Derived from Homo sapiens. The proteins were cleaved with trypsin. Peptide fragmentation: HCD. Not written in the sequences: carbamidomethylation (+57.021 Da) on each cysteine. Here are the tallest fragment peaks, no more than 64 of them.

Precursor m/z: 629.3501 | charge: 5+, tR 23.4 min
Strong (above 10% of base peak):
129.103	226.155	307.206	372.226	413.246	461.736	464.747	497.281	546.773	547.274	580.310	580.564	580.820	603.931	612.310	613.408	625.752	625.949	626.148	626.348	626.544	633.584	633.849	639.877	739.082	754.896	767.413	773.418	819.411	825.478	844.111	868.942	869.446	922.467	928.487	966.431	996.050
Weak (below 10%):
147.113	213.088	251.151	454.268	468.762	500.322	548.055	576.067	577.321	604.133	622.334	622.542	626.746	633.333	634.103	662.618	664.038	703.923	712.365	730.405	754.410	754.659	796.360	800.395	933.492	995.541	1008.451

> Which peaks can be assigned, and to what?
  147.113 y1 +K
  372.226 y3 +PQ
  500.322 y4 +K
  613.408 y5 +I
  307.206 y5 2+
  825.478 y7 +PD
  413.246 y7 2+
  639.877 y11 2+
  703.923 y12 2+ +K
  995.541 y17 2+
  664.038 y17 3+
  739.082 y19 3+ +PK
  497.281 b4
  612.310 b5 +D
  800.395 b7 +ST
  928.487 b8 +K
  464.747 b8 2+
  577.321 b10 2+ +PK
  754.896 b13 2+ +PEE
  819.411 b14 2+ +E
  868.942 b15 2+ +V
  622.334 b16 3+ +K
  730.405 b19 3+ +PVK
  773.418 b20 3+ +E
  844.111 b22 3+ +PD
  129.103 y1-H2O
  468.762 y8-H2O 2+
  625.752 p-H2O 5+
  625.949 p-NH3 5+
  213.088 PD internal
  226.155 PK internal
  454.268 EVKP internal
  626.148 p-NH3 5+ M+1
  626.348 p-NH3 5+ M+2
  626.544 p-NH3 5+ M+3
  869.446 b15 2+ M+1
  996.050 y17 2+ M+1

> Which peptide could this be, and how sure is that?
RPKDDSTKPKPEEEVKPVKEPDIKPQK
Certainty: 99%

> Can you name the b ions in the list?
b4, b5, b7, b8, b10, b13, b14, b15, b16, b19, b20 and b22.